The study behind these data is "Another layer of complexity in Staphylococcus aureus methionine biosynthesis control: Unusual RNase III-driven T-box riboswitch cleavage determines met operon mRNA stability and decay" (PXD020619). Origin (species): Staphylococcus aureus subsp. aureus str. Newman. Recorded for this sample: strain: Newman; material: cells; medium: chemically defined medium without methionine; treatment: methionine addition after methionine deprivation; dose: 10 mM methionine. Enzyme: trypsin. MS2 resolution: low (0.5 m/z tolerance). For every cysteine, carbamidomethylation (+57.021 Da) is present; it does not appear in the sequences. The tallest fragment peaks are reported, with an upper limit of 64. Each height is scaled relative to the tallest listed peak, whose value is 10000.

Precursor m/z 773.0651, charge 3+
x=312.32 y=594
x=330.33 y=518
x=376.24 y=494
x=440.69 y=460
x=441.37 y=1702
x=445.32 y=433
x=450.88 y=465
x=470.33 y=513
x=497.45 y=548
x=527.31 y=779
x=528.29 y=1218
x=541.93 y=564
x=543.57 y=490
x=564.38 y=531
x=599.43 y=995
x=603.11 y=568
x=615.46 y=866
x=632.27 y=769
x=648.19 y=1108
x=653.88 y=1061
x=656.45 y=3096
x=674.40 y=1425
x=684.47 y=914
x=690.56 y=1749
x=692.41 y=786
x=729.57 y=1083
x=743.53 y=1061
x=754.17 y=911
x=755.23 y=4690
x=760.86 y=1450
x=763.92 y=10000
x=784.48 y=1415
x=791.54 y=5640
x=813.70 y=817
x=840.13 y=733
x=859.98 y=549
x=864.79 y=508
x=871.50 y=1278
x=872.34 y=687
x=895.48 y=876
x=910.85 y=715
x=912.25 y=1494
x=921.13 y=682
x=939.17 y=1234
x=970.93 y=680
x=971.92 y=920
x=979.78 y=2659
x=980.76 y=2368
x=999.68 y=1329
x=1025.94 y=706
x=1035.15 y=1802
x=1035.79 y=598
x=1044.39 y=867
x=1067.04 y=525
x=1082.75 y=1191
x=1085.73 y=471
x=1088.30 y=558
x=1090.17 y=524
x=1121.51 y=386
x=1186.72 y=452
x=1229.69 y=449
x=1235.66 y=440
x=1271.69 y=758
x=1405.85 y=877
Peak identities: 441.37: y4+; 528.29: y5+; 599.43: y6+; 656.45: y7+; 784.48: y8+; 1082.75: y11+; 541.93: y11++; 1229.69: y12+; 615.46: y12++; 763.92: y15++; 813.70: y16++; 921.13: y19++; 1035.15: y21++; 692.41: b7+; 791.54: b8+; 1235.66: b12+; 1405.85: b14+; 859.98: b17++; 939.17: b19++; 1067.04: b22++; 755.23: y15-H2O++; 840.13: y17-H2O++; 912.25: y19-H2O++; 330.33: b3-H2O+; 674.40: b7-H2O+; 871.50: b9-NH3+; 895.48: y9-NH3+ or b18++; 872.34: b9-NH3+ iso1
Suggested sequence: TFVEGSAVPSLFGIQQGASGQAR(+10.01)
Match probability: 99%
PTMs: a heavy SILAC label on R23; Calculated monoisotopic mass: 2316.1738 Da; Mass error: -0.1 ppm; Cleavages seen: 13 of 22; Protein: Ketol-acid reductoisomerase (NADP(+)) (ilvC, A6QIQ2); Protein positions: 139-161; Residues whose order the peaks leave open: T1-F2, V3-E4, G5-A7, P9-L11, G13-I14, G20-A22